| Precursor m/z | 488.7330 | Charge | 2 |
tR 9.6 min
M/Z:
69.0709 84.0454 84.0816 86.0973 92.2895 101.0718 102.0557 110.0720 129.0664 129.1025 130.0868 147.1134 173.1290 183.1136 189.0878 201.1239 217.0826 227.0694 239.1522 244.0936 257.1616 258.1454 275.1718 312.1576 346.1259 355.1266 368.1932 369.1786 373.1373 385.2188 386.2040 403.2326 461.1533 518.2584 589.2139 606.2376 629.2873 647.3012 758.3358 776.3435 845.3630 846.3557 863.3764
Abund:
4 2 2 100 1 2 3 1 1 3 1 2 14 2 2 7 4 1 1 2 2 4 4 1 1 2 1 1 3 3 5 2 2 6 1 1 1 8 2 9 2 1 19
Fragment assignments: 86.0973 imm. L/I, 863.3764 y7, 173.1290 a2, 776.3435 y6, 647.3012 y5, 201.1239 b2, 518.2584 y4, 386.2040 y3-NH3, 275.1718 y2, 258.1454 y2-NH3, 217.0826 SE internal, 102.0557 imm. E, 385.2188 y3-H2O, 129.1025 y1-H2O, 373.1373 EDQ internal, 758.3358 y6-H2O, 183.1136 b2-H2O, 403.2326 y3, 257.1616 y2-H2O, 461.1533 SEED internal, 189.0878 SE-CO internal, 244.0936 DQ internal, 845.3630 y7-H2O, 84.0454 imm. E-H2O, 147.1134 y1, 101.0718 imm. Q, 84.0816 imm. K-NH3, 355.1266 EDQ-H2O internal, 846.3557 y7-NH3, 130.0868 y1-NH3, 312.1576 b3-H2O, 629.2873 y5-H2O, 346.1259 SEE internal
Best candidate: ISEEDQQK, probability 99%
Mods: none; Theoretical neutral mass: 975.4509 Da; Matched intensity: 94%; Backbone bonds with an ion: 7 of 7; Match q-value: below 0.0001; Precursor neutral mass: 975.451 Da

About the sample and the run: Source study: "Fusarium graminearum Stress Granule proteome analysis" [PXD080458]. Taxonomy: Fusarium graminearum. Stress granule-enriched fraction separated by SDS-PAGE; bands excised and trypsin digested; EASY-nLC-1000 with PepMap C18, 90 min gradient; Q Exactive, positive mode, data-dependent top-10 HCD. Recorded for this sample: extract: stress granule-enriched fraction. Digest: trypsin. Run on Q Exactive.